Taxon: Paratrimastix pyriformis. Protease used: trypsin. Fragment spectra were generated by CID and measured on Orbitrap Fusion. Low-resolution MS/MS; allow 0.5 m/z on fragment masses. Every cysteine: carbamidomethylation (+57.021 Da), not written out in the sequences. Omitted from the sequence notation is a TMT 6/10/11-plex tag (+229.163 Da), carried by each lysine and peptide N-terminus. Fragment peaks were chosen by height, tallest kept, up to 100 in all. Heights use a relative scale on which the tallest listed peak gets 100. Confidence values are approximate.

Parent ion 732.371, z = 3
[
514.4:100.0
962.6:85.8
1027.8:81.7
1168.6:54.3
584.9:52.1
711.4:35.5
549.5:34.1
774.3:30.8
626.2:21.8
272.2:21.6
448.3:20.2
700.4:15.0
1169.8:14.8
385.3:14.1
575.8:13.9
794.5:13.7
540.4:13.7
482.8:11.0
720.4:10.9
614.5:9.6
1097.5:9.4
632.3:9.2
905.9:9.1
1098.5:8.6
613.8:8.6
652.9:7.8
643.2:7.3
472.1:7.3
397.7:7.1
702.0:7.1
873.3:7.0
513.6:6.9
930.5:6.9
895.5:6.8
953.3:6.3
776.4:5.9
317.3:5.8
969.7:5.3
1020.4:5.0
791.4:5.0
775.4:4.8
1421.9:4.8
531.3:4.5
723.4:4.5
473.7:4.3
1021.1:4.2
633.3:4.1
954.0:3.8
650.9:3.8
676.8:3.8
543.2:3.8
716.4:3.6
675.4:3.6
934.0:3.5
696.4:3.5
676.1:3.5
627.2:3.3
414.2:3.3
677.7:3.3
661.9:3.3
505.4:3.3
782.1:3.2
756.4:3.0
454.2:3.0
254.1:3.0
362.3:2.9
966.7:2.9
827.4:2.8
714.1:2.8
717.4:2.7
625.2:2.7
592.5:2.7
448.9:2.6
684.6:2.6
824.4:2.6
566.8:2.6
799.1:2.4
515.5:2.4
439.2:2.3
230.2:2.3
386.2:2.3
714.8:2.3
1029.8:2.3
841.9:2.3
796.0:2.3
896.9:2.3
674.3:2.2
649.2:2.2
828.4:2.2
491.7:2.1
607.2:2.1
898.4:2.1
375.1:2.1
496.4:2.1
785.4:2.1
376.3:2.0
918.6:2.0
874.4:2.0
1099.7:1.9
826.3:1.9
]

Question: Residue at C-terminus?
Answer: The residue is arginine (R).

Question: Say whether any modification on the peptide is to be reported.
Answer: Negative.

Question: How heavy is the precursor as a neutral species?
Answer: 2194.091 Da = 3 × (m/z − 1.00728).

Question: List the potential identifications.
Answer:
* SPPDPATSDAPGVCTQLPR (0.99)

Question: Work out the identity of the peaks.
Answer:
m/z 272.2: y2
m/z 317.3: b1
m/z 385.3: y3
m/z 414.2: b2
m/z 448.3: b7++
m/z 514.4: y9++
m/z 540.4: b9-H2O++
m/z 549.5: b9++
m/z 575.8: b10-H2O++
m/z 584.9: b10++
m/z 614.5: y5
m/z 626.2: b4
m/z 627.2: b4 13C
m/z 650.9: y12++
m/z 711.4: b13++
m/z 723.4: b5
m/z 774.3: y6
m/z 775.4: y6 13C
m/z 785.4: y15++
m/z 794.5: b6
m/z 895.5: b7
m/z 905.9: b16++
m/z 930.5: y8
m/z 962.6: b17++
m/z 1027.8: y9
m/z 1097.5: b9
m/z 1168.6: b10
m/z 1169.8: b10 13C
m/z 1421.9: b13

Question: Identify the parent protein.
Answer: 60S ribosomal protein L4-B (PAPYR_3199, A0ABQ8UQ40), residues 421 to 439.